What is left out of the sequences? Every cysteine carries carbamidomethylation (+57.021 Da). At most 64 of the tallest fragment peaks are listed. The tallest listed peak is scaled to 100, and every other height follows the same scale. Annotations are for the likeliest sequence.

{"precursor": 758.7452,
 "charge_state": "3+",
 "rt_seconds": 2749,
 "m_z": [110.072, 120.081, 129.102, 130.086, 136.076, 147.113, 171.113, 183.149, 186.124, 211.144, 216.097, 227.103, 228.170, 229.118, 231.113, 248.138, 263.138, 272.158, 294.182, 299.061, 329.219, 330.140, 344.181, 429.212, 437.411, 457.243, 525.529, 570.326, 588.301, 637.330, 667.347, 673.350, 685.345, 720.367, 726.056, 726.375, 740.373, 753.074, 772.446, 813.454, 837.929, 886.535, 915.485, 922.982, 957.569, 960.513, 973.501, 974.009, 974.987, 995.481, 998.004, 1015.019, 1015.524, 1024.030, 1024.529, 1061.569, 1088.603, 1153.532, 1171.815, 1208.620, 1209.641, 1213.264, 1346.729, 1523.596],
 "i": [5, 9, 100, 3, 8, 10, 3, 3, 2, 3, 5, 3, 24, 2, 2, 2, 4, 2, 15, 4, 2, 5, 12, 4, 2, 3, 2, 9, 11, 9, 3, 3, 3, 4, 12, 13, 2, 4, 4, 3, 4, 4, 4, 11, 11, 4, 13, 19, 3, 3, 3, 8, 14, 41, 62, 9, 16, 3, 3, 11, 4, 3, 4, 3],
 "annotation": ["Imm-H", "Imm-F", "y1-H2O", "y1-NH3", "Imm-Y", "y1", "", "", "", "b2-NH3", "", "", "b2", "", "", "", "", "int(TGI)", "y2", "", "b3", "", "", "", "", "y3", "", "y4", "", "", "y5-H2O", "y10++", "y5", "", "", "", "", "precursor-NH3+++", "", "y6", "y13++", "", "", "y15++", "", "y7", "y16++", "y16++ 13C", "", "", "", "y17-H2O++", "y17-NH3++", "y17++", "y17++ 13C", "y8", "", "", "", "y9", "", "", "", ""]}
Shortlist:
1. VKTTGIVETHFTFKDLYFK [0.99]
Elemental formula: C109H164N24O29 | Calculated mass: 2273.2096 Da | Precursor mass error: +1.8 ppm | Share of listed intensity explained: 70% | Bonds covered: 14 of 18 | Protein: Guanine nucleotide-binding protein G(i) subunit alpha-3 (GNAI3, P08754) | Location: 179-197 | Precursor neutral mass: 2273.214 Da

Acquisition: organism=Homo sapiens. Proteins were cut into peptides with trypsin. These are HCD spectra.